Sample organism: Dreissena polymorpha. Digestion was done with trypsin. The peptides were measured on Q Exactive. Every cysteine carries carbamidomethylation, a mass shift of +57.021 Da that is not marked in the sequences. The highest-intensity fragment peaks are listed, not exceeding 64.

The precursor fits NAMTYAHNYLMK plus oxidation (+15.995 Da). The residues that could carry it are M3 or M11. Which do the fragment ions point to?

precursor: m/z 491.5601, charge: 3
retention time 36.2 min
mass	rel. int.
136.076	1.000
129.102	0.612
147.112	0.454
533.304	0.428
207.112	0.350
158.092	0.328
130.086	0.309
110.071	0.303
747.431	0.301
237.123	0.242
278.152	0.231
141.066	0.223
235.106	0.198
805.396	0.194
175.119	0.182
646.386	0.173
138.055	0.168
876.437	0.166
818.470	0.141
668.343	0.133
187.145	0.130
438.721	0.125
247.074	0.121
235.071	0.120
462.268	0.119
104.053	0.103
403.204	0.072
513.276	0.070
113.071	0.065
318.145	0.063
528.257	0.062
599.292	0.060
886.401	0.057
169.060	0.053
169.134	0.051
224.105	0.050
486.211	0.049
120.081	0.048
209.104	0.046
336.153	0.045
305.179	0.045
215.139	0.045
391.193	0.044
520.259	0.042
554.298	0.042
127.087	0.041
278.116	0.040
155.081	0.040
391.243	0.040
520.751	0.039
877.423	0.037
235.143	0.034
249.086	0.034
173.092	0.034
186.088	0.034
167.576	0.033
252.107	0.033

Modification at M3 explains y2+ at 278.152, y6+ at 805.396 and y7+ at 876.437; modification at M11 does not. Localized to M3: NAM(ox)TYAHNYLMK.

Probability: 99%
Peak labels:
| m/z | ion |
|---|---|
| 104.053 | imm M |
| 110.071 | imm H |
| 129.102 | y1-H2O+ |
| 130.086 | y1-NH3+ |
| 136.076 | imm Y |
| 147.112 | y1+ |
| 158.092 | a2+ |
| 169.060 | b2-NH3+ |
| 186.088 | b2+ |
| 207.112 | internal YA-CO |
| 209.104 | internal AH |
| 235.106 | internal YA |
| 252.107 | internal HN |
| 278.152 | y2+ |
| 318.145 | internal TYA-H2O |
| 336.153 | internal TYA |
| 403.204 | y6++ |
| 438.721 | y7++ |
| 486.211 | internal YAHN |
| 520.259 | y8++ |
| 528.257 | internal HNYL |
| 554.298 | y4+ |
| 668.343 | y5+ |
| 805.396 | y6+ |
| 876.437 | y7+ |